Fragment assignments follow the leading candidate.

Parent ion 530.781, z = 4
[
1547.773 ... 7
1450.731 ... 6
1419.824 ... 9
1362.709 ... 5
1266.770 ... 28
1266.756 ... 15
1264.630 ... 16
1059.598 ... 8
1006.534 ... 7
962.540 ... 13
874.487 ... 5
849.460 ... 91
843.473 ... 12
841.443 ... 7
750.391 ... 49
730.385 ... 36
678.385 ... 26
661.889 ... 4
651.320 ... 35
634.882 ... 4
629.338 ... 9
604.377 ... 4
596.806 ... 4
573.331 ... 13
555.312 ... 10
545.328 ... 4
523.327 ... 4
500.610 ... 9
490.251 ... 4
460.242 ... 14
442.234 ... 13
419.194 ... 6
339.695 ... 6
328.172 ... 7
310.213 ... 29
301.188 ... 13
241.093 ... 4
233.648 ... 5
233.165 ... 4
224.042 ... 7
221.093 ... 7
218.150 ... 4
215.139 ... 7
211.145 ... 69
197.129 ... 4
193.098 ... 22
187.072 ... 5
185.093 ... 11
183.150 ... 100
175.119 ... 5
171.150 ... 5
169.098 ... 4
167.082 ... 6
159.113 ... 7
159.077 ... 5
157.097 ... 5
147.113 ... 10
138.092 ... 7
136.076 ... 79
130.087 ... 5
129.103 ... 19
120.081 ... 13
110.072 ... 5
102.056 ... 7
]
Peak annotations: 136.076 Y immonium; 730.385 y5; 129.103 y1-H2O; 1264.630 y10; 460.242 b4; 573.331 b5; 442.234 b4-H2O; 843.473 y6; 147.113 y1; 555.312 b5-H2O; 629.338 y4; 1006.534 y7; 1547.773 y13; 102.056 E immonium; 1450.731 y12; 130.087 y1-NH3; 545.328 a5
ID: KTETIPSVNGSYLTYYRK, secure, 99%
Calculated monoisotopic mass: 2119.0950 Da | Bonds covered: 9 of 17 | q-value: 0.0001 | Taxon: Bacillus subtilis

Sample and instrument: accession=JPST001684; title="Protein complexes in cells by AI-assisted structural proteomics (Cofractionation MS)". The material is from Bacillus subtilis subsp. subtilis str. 168. Conditions of this sample: strain: 168. Protease used: trypsin. Acquisition instrument: Q Exactive.